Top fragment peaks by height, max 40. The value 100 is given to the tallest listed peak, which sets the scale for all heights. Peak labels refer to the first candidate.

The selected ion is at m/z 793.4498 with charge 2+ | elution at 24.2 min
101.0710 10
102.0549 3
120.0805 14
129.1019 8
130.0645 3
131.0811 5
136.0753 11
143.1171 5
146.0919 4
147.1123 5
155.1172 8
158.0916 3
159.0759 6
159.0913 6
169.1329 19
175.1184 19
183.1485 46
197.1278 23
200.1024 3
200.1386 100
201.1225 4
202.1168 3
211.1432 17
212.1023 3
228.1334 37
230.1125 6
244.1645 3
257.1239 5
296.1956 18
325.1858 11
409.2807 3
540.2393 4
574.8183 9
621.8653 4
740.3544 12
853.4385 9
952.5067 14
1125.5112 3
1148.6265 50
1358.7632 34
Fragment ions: 136.0753 immonium Y; 158.0916 y1-NH3; 169.1329 int. PV-CO; 175.1184 y1; 183.1485 int. LP-CO; 197.1278 int. PV; 200.1386 a2; 201.1225 int. TV; 211.1432 int. LP; 228.1334 b2; 296.1956 int. PVV; 325.1858 b3; 409.2807 int. IPVV; 540.2393 y4; 574.8183 y10++; 740.3544 y6; 853.4385 y7; 952.5067 y8; 1148.6265 y10; 1358.7632 y12
Putative IDs:
1) [+57.0215]-GLPIPVVITVYSDR (medium)

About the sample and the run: The proteins were cleaved with trypsin. Instrument and fragmentation method: Q Exactive HF, HCD.